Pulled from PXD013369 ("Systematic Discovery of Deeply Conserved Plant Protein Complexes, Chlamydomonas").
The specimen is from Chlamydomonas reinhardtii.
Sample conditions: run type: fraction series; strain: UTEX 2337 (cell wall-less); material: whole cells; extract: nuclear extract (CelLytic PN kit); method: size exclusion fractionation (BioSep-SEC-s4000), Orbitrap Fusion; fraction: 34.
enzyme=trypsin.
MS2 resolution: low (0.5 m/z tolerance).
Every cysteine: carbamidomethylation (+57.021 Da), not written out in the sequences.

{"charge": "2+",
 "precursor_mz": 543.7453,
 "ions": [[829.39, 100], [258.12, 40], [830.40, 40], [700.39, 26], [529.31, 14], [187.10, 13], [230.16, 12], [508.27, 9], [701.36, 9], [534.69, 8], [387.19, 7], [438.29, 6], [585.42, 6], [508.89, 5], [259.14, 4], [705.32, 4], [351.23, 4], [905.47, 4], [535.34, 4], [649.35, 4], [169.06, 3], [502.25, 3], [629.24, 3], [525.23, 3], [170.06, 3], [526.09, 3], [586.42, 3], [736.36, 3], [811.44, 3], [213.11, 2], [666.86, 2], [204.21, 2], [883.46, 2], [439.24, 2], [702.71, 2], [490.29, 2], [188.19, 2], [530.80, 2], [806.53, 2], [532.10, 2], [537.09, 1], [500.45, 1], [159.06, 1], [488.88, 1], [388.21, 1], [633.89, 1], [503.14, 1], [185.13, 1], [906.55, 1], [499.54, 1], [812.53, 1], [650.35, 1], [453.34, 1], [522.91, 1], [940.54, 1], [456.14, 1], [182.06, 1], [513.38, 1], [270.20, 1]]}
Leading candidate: AWEDFSFGK
Probability correct: 99%
Calculated monoisotopic mass: 1085.4818 Da | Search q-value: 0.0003 | Protein: Pherophorin domain-containing protein (CHLRE_11g468800v5, A0A2K3D874) | Position in protein: 123-131 | Measured neutral mass: 1085.476 Da
Peak labels:
- y2-NH3, 187.10
- y2, 204.21
- a2, 230.16
- b2, 258.12
- y3, 351.23
- b3, 387.19
- b3 iso1, 388.21
- y4, 438.29
- y4 iso1, 439.24
- b4, 502.25
- b4 iso1, 503.14
- y8^2+, 508.27
- precursor-H2O^2+, 534.69
- y5, 585.42
- y5 iso1, 586.42
- b5, 649.35
- b5 iso1, 650.35
- y6, 700.39
- y6 iso1, 701.36
- b6, 736.36
- y7-H2O, 811.44
- y7-H2O iso1, 812.53
- y7, 829.39
- y7 iso1, 830.40